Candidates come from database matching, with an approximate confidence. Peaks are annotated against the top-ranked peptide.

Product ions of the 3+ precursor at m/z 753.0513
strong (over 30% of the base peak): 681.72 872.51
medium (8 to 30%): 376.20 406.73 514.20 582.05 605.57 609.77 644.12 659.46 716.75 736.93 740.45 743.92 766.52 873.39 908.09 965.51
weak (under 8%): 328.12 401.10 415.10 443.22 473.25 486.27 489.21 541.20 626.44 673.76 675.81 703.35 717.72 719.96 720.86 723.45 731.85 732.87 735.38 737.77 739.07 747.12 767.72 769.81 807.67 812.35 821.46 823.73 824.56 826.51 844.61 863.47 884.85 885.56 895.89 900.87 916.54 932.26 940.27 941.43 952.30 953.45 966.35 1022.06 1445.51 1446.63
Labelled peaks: 376.20 = y1 +K(tmt); 489.21 = y2 +L; 626.44 = y3 +H; 812.35 = y4 +W; 406.73 = y4++; 609.77 = y8++; 659.46 = y9++ +V; 716.75 = y10++ +D; 766.52 = y11++ +V; 872.51 = y13++ +PD; 582.05 = y13+++; 908.09 = y14++ +A; 605.57 = y14+++; 965.51 = y15++ +D; 644.12 = y15+++; 1022.06 = y16++ +I; 681.72 = y16+++; 328.12 = b3 +VDI; 443.22 = b4 +D; 514.20 = b5 +A; 940.27 = b9; 1445.51 = b14; 723.45 = b14++; 884.85 = b16++ +WH; 941.43 = b17++ +L; 1446.63 = b14 13C
What it could be: {"VDIDAPDVDVHGPDWHLK(tmt)": 0.99}
Modifications: a TMT 6/10/11-plex tag on K18
Chemical formula: C99[13C]4H154N25[15N]O31
Calculated monoisotopic mass: 2256.1378 Da
Precursor error: -2.5 ppm
Explained intensity: 64%
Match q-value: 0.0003
Protein: Neuroblast differentiation-associated protein AHNAK (AHNAK, Q09666)
Protein's organism: Homo sapiens
Measured neutral mass: 2256.132 Da
Order not fixed by the main ion series: V1-D2, P6-D7, H11-D14

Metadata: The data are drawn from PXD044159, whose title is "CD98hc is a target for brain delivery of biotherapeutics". Sample from Homo sapiens. The protease used was trypsin. Note that the data were acquired on Orbitrap Fusion with CID fragmentation. Low-resolution MS/MS; allow 0.5 m/z on fragment masses.